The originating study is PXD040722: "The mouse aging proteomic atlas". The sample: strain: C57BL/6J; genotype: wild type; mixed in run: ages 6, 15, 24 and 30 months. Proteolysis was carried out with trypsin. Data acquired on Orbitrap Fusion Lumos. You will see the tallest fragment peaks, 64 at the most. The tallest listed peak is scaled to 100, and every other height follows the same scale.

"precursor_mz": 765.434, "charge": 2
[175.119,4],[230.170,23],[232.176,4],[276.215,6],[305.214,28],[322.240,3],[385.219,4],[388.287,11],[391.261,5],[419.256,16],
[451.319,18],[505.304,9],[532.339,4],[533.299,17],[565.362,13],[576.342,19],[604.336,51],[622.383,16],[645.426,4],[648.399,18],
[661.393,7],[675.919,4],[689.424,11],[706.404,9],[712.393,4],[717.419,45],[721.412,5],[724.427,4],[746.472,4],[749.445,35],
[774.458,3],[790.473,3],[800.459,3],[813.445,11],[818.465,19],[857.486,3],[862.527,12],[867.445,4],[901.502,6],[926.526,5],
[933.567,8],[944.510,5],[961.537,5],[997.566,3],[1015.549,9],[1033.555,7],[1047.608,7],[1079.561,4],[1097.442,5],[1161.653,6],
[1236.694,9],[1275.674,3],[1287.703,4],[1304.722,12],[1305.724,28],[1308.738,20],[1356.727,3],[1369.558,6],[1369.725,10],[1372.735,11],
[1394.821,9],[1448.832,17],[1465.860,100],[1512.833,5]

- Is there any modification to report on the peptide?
  Modified: yes (a TMTpro tag on the N-terminus, oxidation on M6 and a TMTpro tag on K8).

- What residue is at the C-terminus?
  Lysine (K)

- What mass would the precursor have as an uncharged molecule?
  Neutral mass: 1528.853 Da; formula: (m/z − 1.00728) × 2.

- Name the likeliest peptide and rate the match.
  [TMTpro]-NNAITM[Oxidation]NK[TMTpro], 0.99

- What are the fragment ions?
  305.21 [cleaved tag], 391.26 [a1], 419.26 [b1], 451.32 [y1], 505.30 [a2], 533.30 [b2], 565.36 [y2], 576.34 [a3], 604.34 [b3], 648.40 [y3-64], 689.42 [a4], 712.39 [y3], 717.42 [b4], 749.45 [y4-64], 790.47 [a5], 800.46 [b5-18], 813.45 [y4], 818.47 [b5], 862.53 [y5-64], 901.50 [b6-64], 926.53 [y5], 933.57 [y6-64], 997.57 [y6], 1015.55 [b7-64], 1047.61 [y7-64]

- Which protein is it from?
  Nebulin (Neb, A0A571BF58), residues 2951 to 2958.

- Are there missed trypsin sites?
  Count: 0.

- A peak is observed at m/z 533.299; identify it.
  m/z 533.299 is labelled b2, which refers to the first 2 residues (NN), charge 1+.

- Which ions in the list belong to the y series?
  y1, y2, y3, y4, y5 and y6.